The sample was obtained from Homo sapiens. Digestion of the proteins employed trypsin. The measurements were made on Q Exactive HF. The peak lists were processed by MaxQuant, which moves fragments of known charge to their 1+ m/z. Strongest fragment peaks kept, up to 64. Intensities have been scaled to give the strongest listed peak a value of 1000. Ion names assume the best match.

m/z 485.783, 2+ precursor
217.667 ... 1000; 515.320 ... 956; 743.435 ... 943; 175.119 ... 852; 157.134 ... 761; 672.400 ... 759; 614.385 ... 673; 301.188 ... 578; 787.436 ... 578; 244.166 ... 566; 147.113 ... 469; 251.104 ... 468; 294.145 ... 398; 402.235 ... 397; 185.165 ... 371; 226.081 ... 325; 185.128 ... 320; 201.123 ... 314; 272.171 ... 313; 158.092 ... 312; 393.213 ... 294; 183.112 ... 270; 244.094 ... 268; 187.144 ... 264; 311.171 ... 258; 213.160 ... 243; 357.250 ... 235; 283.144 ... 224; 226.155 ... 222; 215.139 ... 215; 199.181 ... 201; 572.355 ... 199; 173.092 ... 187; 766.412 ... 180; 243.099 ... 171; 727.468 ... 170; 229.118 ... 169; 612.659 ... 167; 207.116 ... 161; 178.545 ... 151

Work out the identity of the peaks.
147.113,y1+
226.081,b2-H2O+
226.155,y2-H2O+
244.094,b2+
244.166,y2+
301.188,y3+
402.235,y4+
515.320,y5+
614.385,y6+
727.468,y7+

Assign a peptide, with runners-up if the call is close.
ENLVLTGPK (confident)

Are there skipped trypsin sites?
No, none.

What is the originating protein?
3'-5' RNA helicase YTHDC2 (YTHDC2, Q9H6S0), residues 989 to 997.

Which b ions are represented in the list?
b2.